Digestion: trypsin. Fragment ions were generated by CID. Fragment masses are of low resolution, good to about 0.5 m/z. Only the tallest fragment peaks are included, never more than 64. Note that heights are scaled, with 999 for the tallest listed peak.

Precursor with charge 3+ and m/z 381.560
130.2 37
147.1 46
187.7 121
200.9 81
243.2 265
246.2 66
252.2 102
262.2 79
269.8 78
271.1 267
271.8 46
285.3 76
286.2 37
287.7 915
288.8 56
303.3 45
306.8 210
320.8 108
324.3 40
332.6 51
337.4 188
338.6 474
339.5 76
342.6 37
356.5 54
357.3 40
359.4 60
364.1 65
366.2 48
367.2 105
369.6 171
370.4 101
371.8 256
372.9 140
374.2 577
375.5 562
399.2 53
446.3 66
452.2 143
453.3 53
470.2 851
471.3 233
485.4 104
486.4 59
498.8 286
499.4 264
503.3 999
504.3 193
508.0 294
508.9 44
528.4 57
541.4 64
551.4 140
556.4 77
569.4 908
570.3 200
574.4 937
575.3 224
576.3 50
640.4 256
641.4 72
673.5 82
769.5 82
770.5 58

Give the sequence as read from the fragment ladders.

The precursor is at m/z 381.560, its charge is 3+, and its neutral mass is 1141.658 Da.

y-ion series, C-terminus onward, starting at 19.018 (water plus a proton):
y1 147.1: +128.1 = K/Q
y2 303.3: +156.2 = R
y3 374.2: +70.9 = A
y4 503.3: +129.1 = E
y5 574.4: +71.1 = A
y6 673.5: +99.1 = V
Subtracting the last y ion from MH+: 469.2 = an open gap

Here is the b series, read from the N-terminus and starting from a proton (1.007):
b? 399.2: +398.2 = an open gap
b? 470.2: +71.0 = A
b? 569.4: +99.2 = V
b? 640.4: +71.0 = A
b? 769.5: +129.1 = E
From the final b ion to the full peptide (MH+, water subtracted): 355.2 = an open gap

From these steps alone: [gap 398.2]AVAEAR(K/Q).

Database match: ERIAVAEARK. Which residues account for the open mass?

ERI weighs 398.228, for the gap of 398.2.
Calculated mass 1141.657 Da; observed 1141.658 Da.

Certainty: 0.99
Peak labels:
  147.1 y1
  187.7 y3++
  252.2 y4++
  287.7 y5++
  303.3 y2
  320.8 b6++
  337.4 y6++
  338.6 y9+++
  374.2 y3
  399.2 b3
  452.2 b4-H2O
  470.2 b4
  471.3 b4 M+1
  485.4 y4-H2O
  503.3 y4
  504.3 y4 M+1
  551.4 b5-H2O
  569.4 b5
  570.3 b5 M+1
  574.4 y5
  575.3 y5 M+1
  640.4 b6
  641.4 b6 M+1
  673.5 y6
  769.5 b7